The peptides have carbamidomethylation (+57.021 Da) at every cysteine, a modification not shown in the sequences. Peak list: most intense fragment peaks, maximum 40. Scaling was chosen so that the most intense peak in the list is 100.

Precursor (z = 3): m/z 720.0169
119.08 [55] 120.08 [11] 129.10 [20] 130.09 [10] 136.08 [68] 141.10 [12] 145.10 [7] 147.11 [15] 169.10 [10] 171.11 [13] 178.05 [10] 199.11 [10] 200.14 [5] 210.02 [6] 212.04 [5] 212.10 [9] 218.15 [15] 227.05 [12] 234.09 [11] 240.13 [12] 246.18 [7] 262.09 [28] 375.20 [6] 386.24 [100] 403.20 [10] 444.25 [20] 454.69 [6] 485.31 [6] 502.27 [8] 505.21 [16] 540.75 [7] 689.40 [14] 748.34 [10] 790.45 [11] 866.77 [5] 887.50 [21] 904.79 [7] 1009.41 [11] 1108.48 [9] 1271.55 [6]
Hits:
* TCGGAYRNEVYPTGFVPAAK (0.99)
Modifications: only the fixed ones
Monoisotopic mass: 2157.0313 Da
Precursor mass error: -1.1 ppm
Bonds covered: 11 of 19
Measured neutral mass: 2157.029 Da
Residues whose order the peaks leave open: T1-C2, G3-E9, G14-F15
Annotated peaks:
119.08 [55][?] 120.08 [11][imm(F)] 129.10 [20][y1-H2O] 130.09 [10][y1-NH3] 136.08 [68][imm(Y)] 141.10 [12][int PA-CO] 145.10 [7][y3 2+] 147.11 [15][y1] 169.10 [10][int PA] 171.11 [13][int PT-CO] 178.05 [10][?] 199.11 [10][int PT] 200.14 [5][y2-H2O] 210.02 [6][?] 212.04 [5][?] 212.10 [9][?] 218.15 [15][y2] 227.05 [12][?] 234.09 [11][a2] 240.13 [12][int PAA] 246.18 [7][?] 262.09 [28][b2] 375.20 [6][?] 386.24 [100][y4] 403.20 [10][int PTGF] 444.25 [20][y9 2+] 454.69 [6][?] 485.31 [6][y5] 502.27 [8][int PTGFV] 505.21 [16][b9 2+] 540.75 [7][?] 689.40 [14][y7] 748.34 [10][?] 790.45 [11][y8] 866.77 [5][?] 887.50 [21][y9] 904.79 [7][?] 1009.41 [11][b9] 1108.48 [9][b10] 1271.55 [6][b11]

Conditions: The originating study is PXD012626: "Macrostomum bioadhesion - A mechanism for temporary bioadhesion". organism=Macrostomum lignano. Experimental condition: strain: DV1; material: adhesive footprints. The digestion used trypsin. Peptides were fragmented with HCD and the spectra were recorded on Q Exactive.